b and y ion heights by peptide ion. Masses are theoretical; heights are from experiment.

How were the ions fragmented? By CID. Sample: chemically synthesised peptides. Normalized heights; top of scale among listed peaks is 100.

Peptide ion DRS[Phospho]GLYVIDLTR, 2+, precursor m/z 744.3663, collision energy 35
272.135:3 "b2+";276.167:1 "y2+";389.251:26 "y3+";439.134:5 "b3+";440.250:1 "y7++"
504.278:10 "y4+";550.245:1 "b9++";609.239:100 "b5+";617.362:12 "y5+";657.310:2 "b11++"
686.853:68 "y11++";716.430:23 "y6+";772.303:6 "b6+";871.371:8 "b7+";879.493:17 "y7+"
984.455:11 "b8+";992.578:3 "y8+";1049.599:16 "y9+";1099.482:17 "b9+";1212.566:2 "b10+"
1216.597:4 "y10+"

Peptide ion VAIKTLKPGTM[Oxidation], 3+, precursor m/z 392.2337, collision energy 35
166.053:5 "y1+";171.113:12 "b2+";284.197:1 "b3+";313.715:2 "b6++";377.763:9 "b7++"
382.205:1 "y7++";412.292:1 "b4+";421.175:13 "y4+";446.252:10 "y8++";502.794:100 "y9++"
505.324:6 "b10++";538.313:52 "y10++";549.270:4 "y5+";626.424:5 "b6+";662.354:2 "y6+"
763.402:5 "y7+"

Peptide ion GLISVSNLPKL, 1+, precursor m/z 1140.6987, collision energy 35
357.250:16 "y3+";371.229:3 "b4+";470.334:15 "y4+";557.329:3 "b6+";584.377:16 "y5+"
671.372:59 "b7+";770.477:13 "y7+";784.456:100 "b8+";857.509:33 "y8+";881.509:4 "b9+"
970.593:13 "y9+";1009.604:21 "b10+";1083.677:1 "y10+"

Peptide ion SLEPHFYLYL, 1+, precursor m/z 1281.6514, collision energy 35
564.278:5 "b5+";711.346:20 "b6+";855.440:3 "y6+";874.409:40 "b7+";952.493:45 "y7+"
987.493:75 "b8+";1081.535:4 "y8+";1150.557:100 "b9+"